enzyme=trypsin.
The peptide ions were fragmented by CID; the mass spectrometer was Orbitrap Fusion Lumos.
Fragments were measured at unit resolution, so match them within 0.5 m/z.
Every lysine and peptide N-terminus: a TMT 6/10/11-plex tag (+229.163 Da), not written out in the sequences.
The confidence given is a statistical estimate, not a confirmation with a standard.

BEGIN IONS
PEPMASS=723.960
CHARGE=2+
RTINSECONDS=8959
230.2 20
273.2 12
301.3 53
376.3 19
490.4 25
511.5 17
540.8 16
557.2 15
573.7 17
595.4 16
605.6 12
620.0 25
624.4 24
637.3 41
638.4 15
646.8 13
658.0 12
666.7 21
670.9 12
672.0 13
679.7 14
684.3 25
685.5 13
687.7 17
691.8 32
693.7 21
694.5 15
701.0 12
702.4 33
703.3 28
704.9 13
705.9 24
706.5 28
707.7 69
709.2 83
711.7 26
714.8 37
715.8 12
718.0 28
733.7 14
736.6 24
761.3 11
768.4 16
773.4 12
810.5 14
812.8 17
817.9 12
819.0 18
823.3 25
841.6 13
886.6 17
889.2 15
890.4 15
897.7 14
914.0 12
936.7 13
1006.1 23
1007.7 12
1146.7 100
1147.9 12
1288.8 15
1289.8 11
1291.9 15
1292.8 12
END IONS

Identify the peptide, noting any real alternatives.
APLLSVFGGK
Reliability: very strong, 99%

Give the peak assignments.
* 273.2 = a1
* 301.3 = b1
* 376.3 = y1
* 490.4 = y3
* 624.4 = b4
* 637.3 = y4
* 638.4 = y4+i
* 714.8 = p-H2O²⁺
* 736.6 = y5
* 810.5 = b6
* 823.3 = y6
* 936.7 = y7
* 1146.7 = y9
* 1147.9 = y9+i

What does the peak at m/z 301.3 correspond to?
m/z 301.3: b1, the first residue (A), charge 1+.

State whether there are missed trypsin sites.
The peptide contains none.

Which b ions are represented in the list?
b1, b4 and b6.

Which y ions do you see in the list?
y1, y3, y4, y5, y6, y7 and y9.